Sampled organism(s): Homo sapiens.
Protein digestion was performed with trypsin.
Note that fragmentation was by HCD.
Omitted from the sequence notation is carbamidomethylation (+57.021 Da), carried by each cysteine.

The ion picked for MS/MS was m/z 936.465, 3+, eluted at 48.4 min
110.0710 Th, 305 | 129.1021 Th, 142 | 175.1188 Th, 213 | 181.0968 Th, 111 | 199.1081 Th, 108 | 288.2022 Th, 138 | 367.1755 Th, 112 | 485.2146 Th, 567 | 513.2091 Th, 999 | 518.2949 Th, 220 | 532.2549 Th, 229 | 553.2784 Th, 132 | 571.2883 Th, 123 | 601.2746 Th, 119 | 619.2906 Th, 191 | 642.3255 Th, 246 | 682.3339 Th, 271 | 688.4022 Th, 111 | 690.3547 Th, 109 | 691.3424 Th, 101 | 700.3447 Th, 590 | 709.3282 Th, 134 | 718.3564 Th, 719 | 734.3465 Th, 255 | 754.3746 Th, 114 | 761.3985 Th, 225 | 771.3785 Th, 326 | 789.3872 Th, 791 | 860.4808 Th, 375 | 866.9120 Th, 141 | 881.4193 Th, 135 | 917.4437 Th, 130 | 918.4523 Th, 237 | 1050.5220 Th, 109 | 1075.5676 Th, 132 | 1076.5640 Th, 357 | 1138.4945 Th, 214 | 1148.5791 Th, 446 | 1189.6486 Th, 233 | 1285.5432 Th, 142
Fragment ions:
- 175.1188: y1
- 518.2949: y4
- 688.4022: y6
- 860.4808: y8
- 1075.5676: y10
- 513.2091: b4
- 709.3282: b6
- 1138.4945: b10
- 866.9120: b15²⁺
- 485.2146: a4
- 110.0710: immonium H
Interpretation: (pyro)-QTYHPVGAWDSKEHLSQATGILTER
Estimated probability: 90%
PTMs: cyclisation to pyroglutamate on the N-terminus | Chemical formula: C124H187N35O40 | Calculated monoisotopic mass: 2806.3675 Da | Matched intensity: 33% | Residues whose order the peaks leave open: Q1-H4, P5-V6, G7-D10, S11-L15, S16-Q17, A18-T19, G20-I21, L22-E24